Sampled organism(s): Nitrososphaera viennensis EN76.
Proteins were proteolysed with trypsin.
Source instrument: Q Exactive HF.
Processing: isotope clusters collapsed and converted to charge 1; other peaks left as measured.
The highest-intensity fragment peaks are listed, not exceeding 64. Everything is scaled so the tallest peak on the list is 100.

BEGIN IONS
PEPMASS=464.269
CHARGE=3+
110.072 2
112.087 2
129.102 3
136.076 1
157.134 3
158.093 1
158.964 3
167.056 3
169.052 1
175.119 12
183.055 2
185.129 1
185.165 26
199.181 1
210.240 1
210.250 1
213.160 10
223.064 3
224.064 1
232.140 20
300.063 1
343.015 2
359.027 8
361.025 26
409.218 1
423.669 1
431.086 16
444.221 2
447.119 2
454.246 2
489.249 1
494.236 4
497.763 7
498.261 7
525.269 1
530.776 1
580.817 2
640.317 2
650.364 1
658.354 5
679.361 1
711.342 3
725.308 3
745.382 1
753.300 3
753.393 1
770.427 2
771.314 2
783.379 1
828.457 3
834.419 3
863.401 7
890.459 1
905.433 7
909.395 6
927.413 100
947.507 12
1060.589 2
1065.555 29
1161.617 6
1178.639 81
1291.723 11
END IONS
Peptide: VILASHLGRPDGR (confidence 99%)
Intensity explained: 49% | Backbone bonds with an ion: 9 of 12 | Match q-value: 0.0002 | From protein: Phosphoglycerate kinase (pgk, A0A060HG26) | Precursor neutral mass: 1389.785 Da
Peak identities: y(1) = 175.119; y(2) = 232.140; y(4) = 444.221; y(7) = 770.427; y(8)(2+) = 454.246; y(9)(2+) = 497.763; y(10) = 1065.555; y(11) = 1178.639; y(12) = 1291.723; b(2) = 213.160; y(1)-NH3 = 158.093; y(6)-NH3 = 640.317; y(7)-NH3 = 753.393; y(8)-NH3 = 890.459; y(9)-NH3(2+) = 489.249; y(11)-NH3 = 1161.617; y(11)-H2O(2+) = 580.817; a(2) = 185.165; internal LA-CO = 157.134; internal LA = 185.129; internal LASH = 409.218; imm H = 110.072; imm R-NH3 = 112.087; y(9)(2+) isotope = 498.261